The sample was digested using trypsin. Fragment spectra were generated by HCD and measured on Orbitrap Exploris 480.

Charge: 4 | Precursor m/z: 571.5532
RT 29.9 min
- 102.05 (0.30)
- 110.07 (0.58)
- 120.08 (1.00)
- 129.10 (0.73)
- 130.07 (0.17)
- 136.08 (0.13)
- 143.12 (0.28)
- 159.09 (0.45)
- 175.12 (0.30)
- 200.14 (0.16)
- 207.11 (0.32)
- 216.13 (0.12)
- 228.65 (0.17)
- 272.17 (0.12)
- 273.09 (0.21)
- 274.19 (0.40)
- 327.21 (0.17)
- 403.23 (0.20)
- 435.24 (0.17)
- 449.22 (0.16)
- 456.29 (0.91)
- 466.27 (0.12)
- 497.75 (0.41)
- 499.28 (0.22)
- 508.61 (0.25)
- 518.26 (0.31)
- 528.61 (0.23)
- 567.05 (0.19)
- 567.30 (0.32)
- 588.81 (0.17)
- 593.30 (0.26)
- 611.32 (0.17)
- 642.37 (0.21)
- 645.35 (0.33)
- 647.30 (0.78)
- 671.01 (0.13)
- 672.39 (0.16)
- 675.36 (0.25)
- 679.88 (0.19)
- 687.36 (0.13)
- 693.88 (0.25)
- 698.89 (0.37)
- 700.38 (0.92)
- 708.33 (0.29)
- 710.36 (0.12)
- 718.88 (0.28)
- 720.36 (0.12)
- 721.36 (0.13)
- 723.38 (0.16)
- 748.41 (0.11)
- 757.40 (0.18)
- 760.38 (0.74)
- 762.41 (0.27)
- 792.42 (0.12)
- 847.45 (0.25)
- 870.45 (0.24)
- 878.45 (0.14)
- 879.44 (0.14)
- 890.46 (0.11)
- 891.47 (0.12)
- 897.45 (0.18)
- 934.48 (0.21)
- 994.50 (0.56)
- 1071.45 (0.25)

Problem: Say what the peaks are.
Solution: 102.05 [immonium E]; 110.07 [immonium H]; 120.08 [immonium F]; 143.12 [a2]; 175.12 [y1]; 216.13 [int SK]; 274.19 [y2]; 327.21 [b3]; 403.23 [y3]; 449.22 [y7^2]; 497.75 [y8^2]; 508.61 [b13^3]; 518.26 [y4]; 528.61 [y13^3]; 567.05 [p-H2O^4]; 567.30 [p-NH3^4]; 588.81 [b10^2]; 611.32 [y10^2]; 645.35 [b11^2]; 647.30 [y5]; 672.39 [a6]; 675.36 [y11^2]; 693.88 [b12^2]; 700.38 [b6]; 718.88 [y12^2]; 760.38 [y6]; 762.41 [b13^2]; 847.45 [b7]; 879.44 [y7-H2O]; 897.45 [y7]; 934.48 [b8]; 994.50 [y8]

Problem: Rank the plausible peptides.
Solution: GIRPFEFSKNLPHLEDEVR
Estimated confidence: almost certain
Could also be: none found
Likely also present: AKYDEILGLDGTPYR (3+), giving 200.14 [b2]; 435.24 [y3]; 593.30 [y5]; 708.33 [y6]; 720.36 [b6]; 890.46 [b8]